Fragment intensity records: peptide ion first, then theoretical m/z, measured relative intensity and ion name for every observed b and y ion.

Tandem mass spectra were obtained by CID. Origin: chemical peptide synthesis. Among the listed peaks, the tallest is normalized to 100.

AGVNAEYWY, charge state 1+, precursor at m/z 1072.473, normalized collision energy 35
<peaks>
342.1772 <1> "b4"
368.1605 <2> "y2"
413.2143 <3> "b5"
531.2238 <2> "y3"
542.2569 <13> "b6"
660.2664 <10> "y4"
705.3203 <42> "b7"
731.3035 <1> "y5"
845.3464 <7> "y6"
891.3995 <100> "b8"
944.4149 <5> "y7"
</peaks>

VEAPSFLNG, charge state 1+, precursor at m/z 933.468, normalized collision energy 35
<peaks>
450.2347 <2> "y4"
484.2402 <2> "b5"
631.3086 <19> "b6"
634.3195 <100> "y6"
705.3566 <57> "y7"
744.3926 <52> "b7"
858.4356 <25> "b8"
</peaks>

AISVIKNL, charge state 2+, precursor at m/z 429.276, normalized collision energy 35
<peaks>
132.1019 <2> "y1"
185.1284 <28> "b2"
246.1448 <8> "y2"
272.1605 <6> "b3"
337.2158 <6> "y6 2+"
363.7291 <5> "b7 2+"
371.2289 <8> "b4"
374.2398 <9> "y3"
393.7578 <2> "y7 2+"
484.3130 <10> "b5"
487.3239 <29> "y4"
586.3923 <10> "y5"
612.4079 <8> "b6"
673.4243 <100> "y6"
726.4509 <13> "b7"
</peaks>

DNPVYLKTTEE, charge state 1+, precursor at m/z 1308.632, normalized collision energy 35
<peaks>
426.1983 <27> "b4"
479.1984 <4> "y4"
589.2617 <71> "b5"
607.2933 <80> "y5"
702.3457 <100> "b6"
720.3774 <44> "y6"
830.4407 <11> "b7"
883.4407 <38> "y7"
931.4883 <64> "b8"
982.5092 <2> "y8"
1032.5360 <16> "b9"
1079.5619 <24> "y9"
1161.5786 <20> "b10"
1193.6049 <18> "y10"
</peaks>